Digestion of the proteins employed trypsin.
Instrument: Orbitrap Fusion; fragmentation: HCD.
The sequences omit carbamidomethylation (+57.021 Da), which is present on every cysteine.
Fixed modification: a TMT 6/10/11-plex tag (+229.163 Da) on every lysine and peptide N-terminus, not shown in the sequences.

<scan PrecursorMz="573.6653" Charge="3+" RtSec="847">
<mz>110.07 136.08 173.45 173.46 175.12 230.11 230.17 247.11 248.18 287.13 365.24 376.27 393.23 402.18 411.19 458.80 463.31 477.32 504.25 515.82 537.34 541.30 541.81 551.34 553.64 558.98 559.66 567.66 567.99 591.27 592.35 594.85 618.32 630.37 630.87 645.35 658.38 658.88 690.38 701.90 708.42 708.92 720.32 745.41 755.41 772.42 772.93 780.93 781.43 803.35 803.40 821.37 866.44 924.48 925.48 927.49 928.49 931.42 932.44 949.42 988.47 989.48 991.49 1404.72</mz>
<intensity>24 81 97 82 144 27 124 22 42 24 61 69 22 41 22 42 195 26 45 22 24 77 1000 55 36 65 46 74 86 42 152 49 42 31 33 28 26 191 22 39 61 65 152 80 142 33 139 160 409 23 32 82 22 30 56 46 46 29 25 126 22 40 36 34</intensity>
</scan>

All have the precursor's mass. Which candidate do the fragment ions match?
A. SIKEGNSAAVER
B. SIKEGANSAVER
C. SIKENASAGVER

C, namely SIKENASAGVER.

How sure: 99%
Peak assignments: y1 (175.12); y6 (618.32); y8 (803.40); y9 (932.44); y10^2 (645.35); y11^2 (701.90); b4^2 (458.80); b5^2 (515.82); b6^2 (551.34); b7^2 (594.85); b8^2 (630.37); b9^2 (658.88); b10^2 (708.42); b11^2 (772.93); y2-NH3 (287.13); precursor-H2O^3 (567.66); precursor-NH3^3 (567.99); internal-ASA (230.11); tag ion (230.17); b8^2+i (630.87); b10^2+i (708.92)